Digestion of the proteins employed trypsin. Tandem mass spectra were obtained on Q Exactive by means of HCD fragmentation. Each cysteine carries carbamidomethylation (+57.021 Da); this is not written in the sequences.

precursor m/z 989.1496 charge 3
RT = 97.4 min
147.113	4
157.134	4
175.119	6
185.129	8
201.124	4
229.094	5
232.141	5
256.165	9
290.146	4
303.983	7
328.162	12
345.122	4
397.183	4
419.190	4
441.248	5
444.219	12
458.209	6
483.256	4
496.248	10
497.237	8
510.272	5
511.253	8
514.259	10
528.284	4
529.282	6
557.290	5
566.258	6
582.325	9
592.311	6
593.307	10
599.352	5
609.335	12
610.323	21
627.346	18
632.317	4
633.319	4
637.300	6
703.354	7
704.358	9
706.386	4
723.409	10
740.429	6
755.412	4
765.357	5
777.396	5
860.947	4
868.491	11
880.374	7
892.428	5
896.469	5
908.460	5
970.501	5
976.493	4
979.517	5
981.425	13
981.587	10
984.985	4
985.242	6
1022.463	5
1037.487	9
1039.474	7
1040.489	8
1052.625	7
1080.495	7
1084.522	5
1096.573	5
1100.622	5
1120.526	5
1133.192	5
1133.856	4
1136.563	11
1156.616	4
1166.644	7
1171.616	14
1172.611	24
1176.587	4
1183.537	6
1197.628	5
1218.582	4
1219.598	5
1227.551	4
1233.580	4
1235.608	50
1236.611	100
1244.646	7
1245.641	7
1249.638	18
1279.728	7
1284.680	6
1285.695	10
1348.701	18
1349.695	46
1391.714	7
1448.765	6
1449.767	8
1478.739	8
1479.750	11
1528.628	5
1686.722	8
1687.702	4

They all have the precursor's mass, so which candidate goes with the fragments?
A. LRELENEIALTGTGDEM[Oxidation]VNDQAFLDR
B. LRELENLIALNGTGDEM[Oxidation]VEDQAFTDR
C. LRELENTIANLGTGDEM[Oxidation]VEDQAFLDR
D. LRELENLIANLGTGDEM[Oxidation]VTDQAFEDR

D.

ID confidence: 98%
What each peak is: 981.425 -> y8; 868.491 -> b7; 981.587 -> b8; 1686.722 -> y15; 1040.489 -> y19-H2O(2+); 1080.495 -> y9; 1166.644 -> b10; 880.374 -> y7; 1279.728 -> b11; 1052.625 -> b9; 637.300 -> y5; 566.258 -> y4; 175.119 -> y1; 765.357 -> y6; 1528.628 -> y13; 419.190 -> y3; 1227.551 -> y10; 755.412 -> b6; 860.947 -> b16-H2O(2+); 290.146 -> y2
Another precursor seems to contribute: ISVNNVLPVFDNLM[Oxidation]QQK, charge 2, m/z 988.02; its peaks: 147.113 -> y1; 201.124 -> b2; 627.346 -> b6; 740.429 -> b7; 777.396 -> y6; 892.428 -> y7; 1235.608 -> y10; 1348.701 -> y11